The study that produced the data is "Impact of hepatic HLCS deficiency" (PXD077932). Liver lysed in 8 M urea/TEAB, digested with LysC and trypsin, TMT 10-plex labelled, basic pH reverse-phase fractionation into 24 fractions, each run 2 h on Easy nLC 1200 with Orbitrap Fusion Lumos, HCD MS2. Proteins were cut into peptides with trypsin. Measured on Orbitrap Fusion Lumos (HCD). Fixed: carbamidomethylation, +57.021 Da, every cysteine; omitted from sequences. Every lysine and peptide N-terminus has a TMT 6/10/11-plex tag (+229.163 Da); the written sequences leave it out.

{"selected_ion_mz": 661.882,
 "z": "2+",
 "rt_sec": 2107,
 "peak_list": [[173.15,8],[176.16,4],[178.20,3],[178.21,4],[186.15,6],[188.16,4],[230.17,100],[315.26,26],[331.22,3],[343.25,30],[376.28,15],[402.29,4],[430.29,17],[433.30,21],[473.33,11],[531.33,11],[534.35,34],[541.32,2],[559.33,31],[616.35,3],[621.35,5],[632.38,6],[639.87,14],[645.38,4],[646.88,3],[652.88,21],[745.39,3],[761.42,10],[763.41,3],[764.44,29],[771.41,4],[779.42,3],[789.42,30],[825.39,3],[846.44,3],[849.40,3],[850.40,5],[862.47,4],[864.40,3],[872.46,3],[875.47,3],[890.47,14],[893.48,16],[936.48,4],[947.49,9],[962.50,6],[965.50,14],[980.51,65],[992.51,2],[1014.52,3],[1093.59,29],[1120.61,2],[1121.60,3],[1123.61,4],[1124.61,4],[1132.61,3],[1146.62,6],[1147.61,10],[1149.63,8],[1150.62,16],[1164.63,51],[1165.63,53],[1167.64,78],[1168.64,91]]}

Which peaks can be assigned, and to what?
376.28 (y1 +K); 433.30 (y2 +G); 534.35 (y3 +T); 764.44 (y5 +TE); 893.48 (y6 +E); 980.51 (y7 +S); 343.25 (b1 +L); 430.29 (b2 +S); 559.33 (b3 +E); 789.42 (b5 +TE); 890.47 (b6 +T); 947.49 (b7 +G); 645.38 (y4-H2O); 875.47 (y6-H2O); 962.50 (y7-H2O); 541.32 (b3-H2O); 771.41 (b5-H2O); 872.46 (b6-H2O); 315.26 (a1); 402.29 (a2); 531.33 (a3); 761.42 (a5); 862.47 (a6); 652.88 (p-H2O(2+)); 230.17 (tag ion)

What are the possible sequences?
{"LSETETGK": "99%"}

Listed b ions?
b1, b2, b3, b5, b6 and b7.

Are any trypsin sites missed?
No missed cleavages.